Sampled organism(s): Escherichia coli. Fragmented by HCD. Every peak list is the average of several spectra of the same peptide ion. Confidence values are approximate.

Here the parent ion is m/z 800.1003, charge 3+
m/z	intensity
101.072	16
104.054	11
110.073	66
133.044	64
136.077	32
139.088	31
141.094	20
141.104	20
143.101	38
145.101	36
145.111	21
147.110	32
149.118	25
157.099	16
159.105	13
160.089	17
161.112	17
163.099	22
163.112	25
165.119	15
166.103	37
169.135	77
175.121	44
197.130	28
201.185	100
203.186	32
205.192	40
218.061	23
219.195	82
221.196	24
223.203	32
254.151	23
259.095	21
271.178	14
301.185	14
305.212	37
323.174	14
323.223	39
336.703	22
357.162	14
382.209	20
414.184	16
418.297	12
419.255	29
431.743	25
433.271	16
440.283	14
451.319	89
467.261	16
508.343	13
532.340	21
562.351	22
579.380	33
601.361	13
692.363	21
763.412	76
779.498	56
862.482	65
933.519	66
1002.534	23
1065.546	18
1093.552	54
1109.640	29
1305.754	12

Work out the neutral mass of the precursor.
Result 2397.279 Da; calc: (m/z − 1.00728) × 3.

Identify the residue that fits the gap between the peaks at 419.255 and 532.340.
That is a gap of 113.085, so it matches leucine or isoleucine (L/I) (residue mass 113.084).

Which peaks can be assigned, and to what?
imm(Q)	101.072
imm(C(cam))	133.044
int(PVG)	254.151
tag ion	305.212
int(C(+57.02)PV)	357.162
int(C(+57.02)PVG)	414.184
b1	419.255
y1	451.319
b2	532.340
y2-NH3	562.351
y2	579.380
b4	763.412
y4	779.498
b5	862.482
b6	933.519
a7	1065.546
b7	1093.552
y7	1109.640
y9	1305.754

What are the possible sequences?
(+304.21)-NLC(+57.02)AVAC(+57.02)PVGC(+57.02)ISLQK(+304.21) [99%]